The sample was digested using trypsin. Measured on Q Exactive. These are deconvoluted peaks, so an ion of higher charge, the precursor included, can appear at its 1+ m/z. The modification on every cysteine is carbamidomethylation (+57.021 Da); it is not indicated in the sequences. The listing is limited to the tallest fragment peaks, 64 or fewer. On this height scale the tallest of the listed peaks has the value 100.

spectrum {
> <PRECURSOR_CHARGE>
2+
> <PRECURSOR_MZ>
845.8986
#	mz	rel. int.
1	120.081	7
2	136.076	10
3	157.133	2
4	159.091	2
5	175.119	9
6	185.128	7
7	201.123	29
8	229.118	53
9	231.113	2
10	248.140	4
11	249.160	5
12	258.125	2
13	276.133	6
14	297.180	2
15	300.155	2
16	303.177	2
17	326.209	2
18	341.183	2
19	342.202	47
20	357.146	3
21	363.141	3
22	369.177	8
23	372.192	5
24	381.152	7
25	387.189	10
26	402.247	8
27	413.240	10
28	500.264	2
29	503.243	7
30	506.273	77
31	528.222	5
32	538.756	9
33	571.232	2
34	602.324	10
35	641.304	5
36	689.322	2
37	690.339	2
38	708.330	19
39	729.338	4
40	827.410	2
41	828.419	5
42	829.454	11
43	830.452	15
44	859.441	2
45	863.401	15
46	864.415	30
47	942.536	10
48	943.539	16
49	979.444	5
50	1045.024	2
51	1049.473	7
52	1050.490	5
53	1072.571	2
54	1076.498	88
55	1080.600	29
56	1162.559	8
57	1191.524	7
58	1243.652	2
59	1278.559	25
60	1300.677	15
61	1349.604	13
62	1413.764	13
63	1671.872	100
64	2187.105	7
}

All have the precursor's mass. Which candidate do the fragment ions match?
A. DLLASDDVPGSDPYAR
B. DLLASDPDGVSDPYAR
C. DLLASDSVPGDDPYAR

B, which is DLLASDPDGVSDPYAR. Number of matched b and y ions: 12 for A, 14 for B and 11 for C.

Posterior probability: 0.99
Fragment annotation:
y10	1076.498
y4	506.273
b2	229.118
b3	342.202
y8	864.415
a2	201.123
y12	1278.559
y6	708.330
y13	1349.604
b4	413.240
int. LASD	387.189
imm(Y)	136.076
y10^2+	538.756
y1	175.119
int. PDGV	369.177
int. LA	185.128
y11	1191.524
y9	979.444
int. LA-28	157.133
int. PDGVSD	571.232
b5	500.264